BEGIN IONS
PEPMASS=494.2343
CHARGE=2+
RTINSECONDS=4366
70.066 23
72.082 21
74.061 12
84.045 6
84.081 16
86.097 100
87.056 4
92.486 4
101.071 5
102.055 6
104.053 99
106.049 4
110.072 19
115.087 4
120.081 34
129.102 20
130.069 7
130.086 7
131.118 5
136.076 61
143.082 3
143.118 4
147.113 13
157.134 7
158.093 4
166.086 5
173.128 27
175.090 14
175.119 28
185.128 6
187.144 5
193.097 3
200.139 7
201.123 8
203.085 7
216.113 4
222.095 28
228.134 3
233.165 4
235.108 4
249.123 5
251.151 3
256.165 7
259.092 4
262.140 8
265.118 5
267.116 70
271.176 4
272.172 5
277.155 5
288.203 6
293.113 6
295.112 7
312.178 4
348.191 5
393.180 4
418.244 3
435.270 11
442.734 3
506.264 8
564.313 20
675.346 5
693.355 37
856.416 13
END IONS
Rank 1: MYEEFLR
Conf.: 99%
Mods: none
Chemical formula: C45H66N10O13S
Precursor error: +0.9 ppm
Intensity explained: 59%
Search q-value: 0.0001
Order not shown by the fragments: none
Fragment ions: {"imm. L/I": 86.10, "imm. M": 104.05, "a2": 267.12, "imm. Y": 136.08, "y5": 693.36, "imm. F": 120.08, "y1": 175.12, "y4": 564.31, "y6": 856.42, "y3": 435.27, "b2": 295.11, "imm. E-H2O": 84.05, "int. YE": 293.11, "imm. E": 102.06, "y2": 288.20, "int. YE-CO": 265.12, "y5-H2O": 675.35, "y2-NH3": 271.18, "int. EE": 259.09, "y1-NH3": 158.09, "y3-NH3": 418.24}

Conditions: Sampled organism(s): Dicentrarchus labrax. Conditions of this sample: material: liver; time: 85 days of feeding. The protease used was trypsin. Run on Q Exactive.